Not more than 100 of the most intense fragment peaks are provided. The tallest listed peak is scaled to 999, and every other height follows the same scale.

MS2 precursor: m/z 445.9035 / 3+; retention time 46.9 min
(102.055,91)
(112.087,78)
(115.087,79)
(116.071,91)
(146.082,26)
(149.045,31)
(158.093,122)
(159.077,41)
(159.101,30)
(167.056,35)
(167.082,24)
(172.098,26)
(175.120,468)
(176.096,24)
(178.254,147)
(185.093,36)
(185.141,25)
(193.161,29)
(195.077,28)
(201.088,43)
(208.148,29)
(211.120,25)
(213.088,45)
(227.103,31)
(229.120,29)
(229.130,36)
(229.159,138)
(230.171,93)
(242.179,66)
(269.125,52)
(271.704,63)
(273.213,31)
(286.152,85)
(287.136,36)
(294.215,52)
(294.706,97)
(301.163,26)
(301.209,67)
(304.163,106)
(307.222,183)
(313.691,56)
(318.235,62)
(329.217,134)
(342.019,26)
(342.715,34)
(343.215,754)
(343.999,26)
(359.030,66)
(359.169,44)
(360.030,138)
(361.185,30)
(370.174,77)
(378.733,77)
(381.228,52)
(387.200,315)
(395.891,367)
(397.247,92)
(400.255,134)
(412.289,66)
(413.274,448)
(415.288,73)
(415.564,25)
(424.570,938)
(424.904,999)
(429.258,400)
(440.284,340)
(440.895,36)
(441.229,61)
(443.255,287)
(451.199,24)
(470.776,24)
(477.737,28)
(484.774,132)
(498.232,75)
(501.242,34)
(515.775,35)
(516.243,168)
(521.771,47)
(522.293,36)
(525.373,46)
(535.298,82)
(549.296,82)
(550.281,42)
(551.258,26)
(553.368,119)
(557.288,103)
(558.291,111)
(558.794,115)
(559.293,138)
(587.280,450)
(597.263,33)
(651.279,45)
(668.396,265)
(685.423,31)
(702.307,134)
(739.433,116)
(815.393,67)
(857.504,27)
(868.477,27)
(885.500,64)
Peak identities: 102.055 immonium E | 112.087 immonium R-17 | 158.093 y1-17 | 175.120 y1 | 229.159 b2^2 | 230.171 intact tag | 273.213 a1 | 286.152 y2-18 | 287.136 y2-17 | 301.209 b1 | 304.163 y2 | 343.215 b4^2 | 378.733 b5^2 | 387.200 y3-64 | 424.570 parent-64^3 | 424.904 parent-64^3 isotope | 440.284 b2-17 | 443.255 b6^2 | 451.199 y3 | 516.243 y4-64 | 553.368 b3-17 | 587.280 y5-64 | 651.279 y5 | 668.396 b4-17 | 685.423 b4 | 702.307 y6-64 | 739.433 b5-17 | 815.393 y7-64 | 857.504 a6 | 868.477 b6-17 | 885.500 b6
What it could be:
- (+229.16)-ARLDAEM(+15.99)ER	99%
Calculated mass: 1334.6815 Da
Precursor mass error: +5.3 ppm
Explained intensity: 56%
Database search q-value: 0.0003
Protein: Geranylgeranyl pyrophosphate synthase-like protein (Dhaf_0098, B8FY62)
Protein positions: 20-28
Observed mass: 1334.689 Da
Residues the ladder does not order: L3-D4

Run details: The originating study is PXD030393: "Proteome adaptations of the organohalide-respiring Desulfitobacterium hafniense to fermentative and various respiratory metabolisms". Organism(s): Desulfitobacterium hafniense DCB-2. Experimental condition: strain: DCB-2; material: cells; extract: OFF-Gel peptide fraction; fraction: 03. Enzyme used for proteolysis: trypsin. Instrument used: Orbitrap Fusion Lumos. Fragmentation used: HCD.